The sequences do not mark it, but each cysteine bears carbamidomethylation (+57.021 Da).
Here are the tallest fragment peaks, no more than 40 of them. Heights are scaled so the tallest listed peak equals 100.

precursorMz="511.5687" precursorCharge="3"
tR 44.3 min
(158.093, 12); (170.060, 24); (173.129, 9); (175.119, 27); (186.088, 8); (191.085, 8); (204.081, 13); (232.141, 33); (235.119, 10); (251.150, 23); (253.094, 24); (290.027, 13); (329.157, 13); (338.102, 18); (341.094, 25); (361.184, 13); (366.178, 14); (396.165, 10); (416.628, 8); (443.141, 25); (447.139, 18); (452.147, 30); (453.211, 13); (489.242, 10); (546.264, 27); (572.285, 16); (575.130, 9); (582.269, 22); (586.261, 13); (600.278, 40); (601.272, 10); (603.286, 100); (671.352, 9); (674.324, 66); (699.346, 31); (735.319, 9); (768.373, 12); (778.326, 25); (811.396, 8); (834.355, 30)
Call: LHDSFVCAGGQEGR, 99%
PTMs: only the fixed ones
Molecular formula: C63H97N21O22S
Theoretical neutral mass: 1531.6838 Da
Error: +0.3 ppm
Residues whose order the peaks leave open: L1-H2
Fragment ions:
- y1, 175.12
- y2, 232.14
- y3, 361.18
- y4, 489.24
- y5, 546.26
- y6, 603.29
- y7, 674.32
- y8, 834.36
- b2, 251.15
- b3, 366.18
- b4, 453.21
- b5, 600.28
- b6, 699.35
- y1-NH3, 158.09
- y6-NH3, 586.26
- b5-H2O, 582.27
- a5, 572.29
- a6, 671.35
- int(GQ), 186.09
- int(HD), 253.09

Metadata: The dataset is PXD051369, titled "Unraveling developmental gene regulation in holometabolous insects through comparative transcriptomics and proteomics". The biological material was derived from Bombyx mori. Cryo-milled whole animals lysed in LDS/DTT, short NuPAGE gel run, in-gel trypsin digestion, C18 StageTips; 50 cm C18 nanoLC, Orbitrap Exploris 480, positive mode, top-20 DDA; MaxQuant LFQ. Sample conditions: material: whole animal; time: egg, freshly laid (white); stage: egg. Protease for the digest: trypsin. Fragmentation by HCD; spectra measured on Orbitrap Exploris 480.